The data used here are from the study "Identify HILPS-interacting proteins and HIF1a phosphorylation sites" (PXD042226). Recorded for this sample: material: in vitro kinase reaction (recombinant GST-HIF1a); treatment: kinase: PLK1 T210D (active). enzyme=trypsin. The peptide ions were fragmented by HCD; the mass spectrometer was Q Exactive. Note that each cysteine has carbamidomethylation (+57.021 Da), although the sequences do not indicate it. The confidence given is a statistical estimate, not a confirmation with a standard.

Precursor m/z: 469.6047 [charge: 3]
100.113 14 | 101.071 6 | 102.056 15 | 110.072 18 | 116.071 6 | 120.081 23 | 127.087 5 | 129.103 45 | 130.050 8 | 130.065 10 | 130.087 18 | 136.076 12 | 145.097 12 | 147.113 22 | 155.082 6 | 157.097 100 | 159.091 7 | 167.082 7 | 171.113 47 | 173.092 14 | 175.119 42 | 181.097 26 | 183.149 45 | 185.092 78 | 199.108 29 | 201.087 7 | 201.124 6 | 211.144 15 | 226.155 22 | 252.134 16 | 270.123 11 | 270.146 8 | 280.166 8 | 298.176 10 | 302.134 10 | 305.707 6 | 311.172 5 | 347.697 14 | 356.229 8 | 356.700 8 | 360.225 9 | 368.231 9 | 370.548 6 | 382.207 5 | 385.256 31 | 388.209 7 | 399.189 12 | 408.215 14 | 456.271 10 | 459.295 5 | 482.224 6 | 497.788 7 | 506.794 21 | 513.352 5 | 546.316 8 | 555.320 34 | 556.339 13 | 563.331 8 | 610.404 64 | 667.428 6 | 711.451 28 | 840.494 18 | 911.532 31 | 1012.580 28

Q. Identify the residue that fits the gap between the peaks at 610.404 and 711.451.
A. The peaks are 101.047 apart, matching threonine (T) with residue mass 101.048.

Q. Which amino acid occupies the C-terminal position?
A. Residue: arginine (R).

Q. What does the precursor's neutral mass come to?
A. Taking the proton mass 1.00728 off the m/z and then multiplying by 3 gives 1405.792 Da.

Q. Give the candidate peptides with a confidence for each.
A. SPLPTAETPKPLR (0.99)

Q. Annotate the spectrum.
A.
| m/z | ion |
|---|---|
| 102.056 | immonium E |
| 145.097 | internal TA-CO |
| 155.082 | internal TA-H2O |
| 157.097 | a2 |
| 167.082 | b2-H2O |
| 171.113 | internal PT-CO |
| 173.092 | internal TA |
| 175.119 | y1 |
| 181.097 | internal PT-H2O |
| 183.149 | internal PL-CO |
| 185.092 | b2 |
| 199.108 | internal PT |
| 201.087 | internal AE |
| 211.144 | internal PL |
| 226.155 | internal PK |
| 252.134 | internal PTA-H2O |
| 270.146 | internal PTA |
| 280.166 | b3-H2O |
| 298.176 | b3 |
| 302.134 | internal TAE |
| 305.707 | y5++ |
| 356.229 | y6++ |
| 368.231 | y3-NH3 |
| 370.548 | y10+++ |
| 385.256 | y3 |
| 399.189 | internal PTAE |
| 456.271 | y8++ |
| 497.788 | y9-H2O++ |
| 506.794 | y9++ |
| 513.352 | y4 |
| 546.316 | y10-H2O++ |
| 555.320 | y10++ |
| 610.404 | y5 |
| 711.451 | y6 |
| 840.494 | y7 |
| 911.532 | y8 |
| 1012.580 | y9 |